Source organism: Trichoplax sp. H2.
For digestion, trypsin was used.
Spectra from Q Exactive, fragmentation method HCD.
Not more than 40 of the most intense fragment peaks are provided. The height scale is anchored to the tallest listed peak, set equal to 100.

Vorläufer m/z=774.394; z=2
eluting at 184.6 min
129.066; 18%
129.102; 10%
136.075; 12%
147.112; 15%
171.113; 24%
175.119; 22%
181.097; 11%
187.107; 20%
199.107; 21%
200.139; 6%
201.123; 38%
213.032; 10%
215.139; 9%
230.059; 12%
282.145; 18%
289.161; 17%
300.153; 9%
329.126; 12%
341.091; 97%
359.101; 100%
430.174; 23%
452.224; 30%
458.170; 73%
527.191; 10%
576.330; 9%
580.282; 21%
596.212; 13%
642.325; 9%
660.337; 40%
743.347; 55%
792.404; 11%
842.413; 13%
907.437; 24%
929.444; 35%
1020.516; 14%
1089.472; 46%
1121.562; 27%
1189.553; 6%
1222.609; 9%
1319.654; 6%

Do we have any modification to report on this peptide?
No reportable modification.

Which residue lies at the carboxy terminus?
K, lysine.

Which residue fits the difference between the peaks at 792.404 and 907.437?
The interval measures 115.033 and matches aspartate (D), residue mass 115.027.

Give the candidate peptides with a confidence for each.
DIPTTIDTDNTTLK
Assignment confidence: very high

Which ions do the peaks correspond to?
[(129.102, "y1-H2O"), (147.112, "y1"), (201.123, "a2"), (282.145, "PTT-H2O internal"), (300.153, "PTT internal"), (576.330, "y5"), (660.337, "y12^2"), (792.404, "y7"), (907.437, "y8"), (1020.516, "y9"), (1121.562, "y10"), (1222.609, "y11"), (1319.654, "y12")]

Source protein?
PDZ domain-containing protein (TRIADDRAFT_27973, B3S1C8, Trichoplax adhaerens), residues 1826 to 1839.

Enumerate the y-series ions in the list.
y1, y5, y7, y8, y9, y10, y11 and y12.